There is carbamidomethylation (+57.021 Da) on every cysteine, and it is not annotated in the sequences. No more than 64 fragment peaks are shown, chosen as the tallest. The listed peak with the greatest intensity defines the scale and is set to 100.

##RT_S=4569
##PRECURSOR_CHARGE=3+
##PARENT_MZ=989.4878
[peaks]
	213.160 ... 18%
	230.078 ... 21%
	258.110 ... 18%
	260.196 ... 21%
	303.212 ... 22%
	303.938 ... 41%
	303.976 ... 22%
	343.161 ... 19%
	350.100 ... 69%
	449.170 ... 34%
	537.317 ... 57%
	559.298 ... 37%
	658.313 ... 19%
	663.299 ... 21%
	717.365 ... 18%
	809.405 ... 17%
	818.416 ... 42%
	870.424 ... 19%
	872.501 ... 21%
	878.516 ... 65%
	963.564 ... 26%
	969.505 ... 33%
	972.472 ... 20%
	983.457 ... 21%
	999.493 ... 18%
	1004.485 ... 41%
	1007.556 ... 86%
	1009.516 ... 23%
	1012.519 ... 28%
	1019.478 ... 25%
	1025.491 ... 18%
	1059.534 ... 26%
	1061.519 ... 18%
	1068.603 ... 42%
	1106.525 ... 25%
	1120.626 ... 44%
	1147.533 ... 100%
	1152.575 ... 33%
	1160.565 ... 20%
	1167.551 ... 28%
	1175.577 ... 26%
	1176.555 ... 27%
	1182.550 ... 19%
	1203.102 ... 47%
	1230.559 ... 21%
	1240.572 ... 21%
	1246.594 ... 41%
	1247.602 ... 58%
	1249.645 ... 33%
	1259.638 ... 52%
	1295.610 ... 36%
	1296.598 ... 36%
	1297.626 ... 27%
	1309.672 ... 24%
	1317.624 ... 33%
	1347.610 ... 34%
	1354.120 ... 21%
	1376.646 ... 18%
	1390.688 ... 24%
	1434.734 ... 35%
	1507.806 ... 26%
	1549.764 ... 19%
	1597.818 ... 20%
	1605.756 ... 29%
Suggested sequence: DSM(ox)VLTWTRPVDDGGAEIEGYILEKR (confidence 90%)
Modifications: oxidation on M3; Elemental formula: C129H204N34O44S; Calculated monoisotopic mass: 2965.4491 Da; Precursor error: -2.5 ppm; Intensity explained: 30%; Cleavages seen: 12 of 25; Organism: Mus musculus
Fragment ions: 303.212 y_2; 878.516 y_7; 1007.556 y_8; 1120.626 y_9; 1434.734 y_13; 1549.764 y_14; 1059.534 y_19++; 1152.575 y_20++; 1203.102 y_21++; 1259.638 y_22++; 350.100 b_3; 449.170 b_4; 663.299 b_6; 1106.525 b_9; 230.078 internal DGG

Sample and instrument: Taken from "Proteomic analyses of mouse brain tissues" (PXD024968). Organism of origin: Mus musculus. Digestion enzyme: trypsin. These are HCD spectra acquired on Q Exactive HF.